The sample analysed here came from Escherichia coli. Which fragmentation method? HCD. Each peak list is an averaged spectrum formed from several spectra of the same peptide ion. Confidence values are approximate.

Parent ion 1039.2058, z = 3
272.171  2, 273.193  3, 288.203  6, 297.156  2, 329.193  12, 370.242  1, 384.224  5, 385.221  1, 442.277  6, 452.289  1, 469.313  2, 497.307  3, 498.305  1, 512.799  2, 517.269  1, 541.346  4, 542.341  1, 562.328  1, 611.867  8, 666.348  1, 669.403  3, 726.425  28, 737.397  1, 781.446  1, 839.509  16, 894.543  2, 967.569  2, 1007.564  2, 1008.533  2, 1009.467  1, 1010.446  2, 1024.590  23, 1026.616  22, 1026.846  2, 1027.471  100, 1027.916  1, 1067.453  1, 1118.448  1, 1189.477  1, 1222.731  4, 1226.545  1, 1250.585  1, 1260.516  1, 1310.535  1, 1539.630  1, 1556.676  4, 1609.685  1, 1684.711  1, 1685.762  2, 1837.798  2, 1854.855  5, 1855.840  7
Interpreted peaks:
m/z 272.17: y2 +PR
m/z 329.19: y3 +G
m/z 442.28: y4 +L
m/z 541.35: y5 +V
m/z 669.40: y6 +Q
m/z 726.43: y7 +G
m/z 839.51: y8 +L
m/z 967.57: y9 +Q
m/z 1024.59: y10 +G
m/z 512.80: y10++
m/z 562.33: y11++ +V
m/z 1222.73: y12 +V
m/z 611.87: y12++
m/z 1007.56: y10-NH3
m/z 297.16: b3-H2O
m/z 384.22: internal VVGQ
m/z 385.22: internal VVGQ M+1
m/z 542.34: y5 M+1
Ranking:
1) KGEM(ox)NFDVVIASPDAM(ox)RVVGQLGQVLGPR [strong]
Mods: oxidation on M4 and oxidation on M16
Cleavages seen: 11 of 28
Order not fixed by the main ion series: K1-R17, P28-R29